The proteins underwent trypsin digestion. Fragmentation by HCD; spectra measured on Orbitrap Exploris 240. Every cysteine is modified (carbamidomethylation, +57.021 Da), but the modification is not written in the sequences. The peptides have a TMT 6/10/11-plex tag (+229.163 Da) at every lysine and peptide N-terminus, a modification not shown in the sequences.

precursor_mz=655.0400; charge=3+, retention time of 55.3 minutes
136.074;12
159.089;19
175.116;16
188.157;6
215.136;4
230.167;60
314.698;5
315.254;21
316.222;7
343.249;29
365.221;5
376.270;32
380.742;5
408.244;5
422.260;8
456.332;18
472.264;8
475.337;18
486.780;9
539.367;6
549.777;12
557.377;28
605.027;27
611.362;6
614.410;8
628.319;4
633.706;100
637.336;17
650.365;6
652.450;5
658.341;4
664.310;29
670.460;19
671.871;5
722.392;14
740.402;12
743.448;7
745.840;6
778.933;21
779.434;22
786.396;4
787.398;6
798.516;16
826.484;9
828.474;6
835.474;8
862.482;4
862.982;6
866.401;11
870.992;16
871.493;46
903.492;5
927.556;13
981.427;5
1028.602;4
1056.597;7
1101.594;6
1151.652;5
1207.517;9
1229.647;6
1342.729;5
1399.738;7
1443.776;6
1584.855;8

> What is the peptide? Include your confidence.
IITLQEEM(+15.99)ERVK
Conf.: confident, 99%

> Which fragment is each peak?
230.167: cleaved tag
315.254: a1
316.222: y3^2+
343.249: b1
376.270: y1
380.742: y4^2+
456.332: b2
475.337: y2
539.367: b3-18
557.377: b3
614.410: y3-17
633.706: prec-64^3+
652.450: b4-18
670.460: b4
743.448: y4-17
798.516: b5
927.556: b6
1028.602: a7
1056.597: b7
1101.594: y7-64
1229.647: y8-64
1342.729: y9-64
1443.776: y10-64

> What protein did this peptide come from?
Protein RUFY3 (Rufy3, Q9D394), residues 306 to 317.

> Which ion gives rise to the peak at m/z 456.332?
m/z 456.332: b2, the first 2 residues (II), charge 1+.

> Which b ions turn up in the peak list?
b1, b2, b3, b4, b5, b6 and b7.